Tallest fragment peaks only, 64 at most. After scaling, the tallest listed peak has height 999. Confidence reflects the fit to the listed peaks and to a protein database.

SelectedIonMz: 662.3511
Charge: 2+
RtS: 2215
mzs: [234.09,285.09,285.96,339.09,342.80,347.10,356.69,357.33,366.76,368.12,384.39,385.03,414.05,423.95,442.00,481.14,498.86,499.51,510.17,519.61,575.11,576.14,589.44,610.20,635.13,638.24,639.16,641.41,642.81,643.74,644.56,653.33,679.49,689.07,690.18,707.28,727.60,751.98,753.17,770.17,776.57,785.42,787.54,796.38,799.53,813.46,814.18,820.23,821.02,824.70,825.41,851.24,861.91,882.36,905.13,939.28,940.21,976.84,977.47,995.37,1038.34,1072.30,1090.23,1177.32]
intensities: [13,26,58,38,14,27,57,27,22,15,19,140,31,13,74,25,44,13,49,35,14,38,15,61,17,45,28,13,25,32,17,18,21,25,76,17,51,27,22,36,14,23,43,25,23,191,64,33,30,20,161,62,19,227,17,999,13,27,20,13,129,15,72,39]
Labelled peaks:
347.10  y3
510.17  y4
825.41  y7
882.36  y8
939.28  y9
1038.34  y10
519.61  y10++
576.14  y11++
285.96  b3
385.03  b4
442.00  b5
498.86  b6
814.18  b9
977.47  b10
1090.23  b11
1177.32  b12
481.14  b6-H2O
414.05  a5
940.21  y9 iso1
Sequence: GDLVGGPAFYLSK (secure)
PTMs: none
Calculated mass: 1322.6871 Da
Bonds covered: 9 of 12
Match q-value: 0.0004
Protein match: AGCS family alanine or glycine:cation symporter (C8U37_104116, A0A2T5INT9)
Protein positions: 132-144
Protein's organism: Trichococcus patagoniensis
Precursor neutral mass: 1322.688 Da
Order taken from the database: G1-D2, P7-F9

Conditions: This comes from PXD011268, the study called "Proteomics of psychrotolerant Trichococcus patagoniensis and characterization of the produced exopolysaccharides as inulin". Species: Trichococcus patagoniensis. Recorded for this sample: strain: DSM 18806T; material: cells; treatment: growth at 30 °C; extract: French press lysate, in-gel tryptic digest; fraction: gel slice c. The peptides result from digestion with trypsin. Fragment spectra were generated by CID and measured on LTQ Orbitrap. Low-resolution MS/MS; allow 0.5 m/z on fragment masses.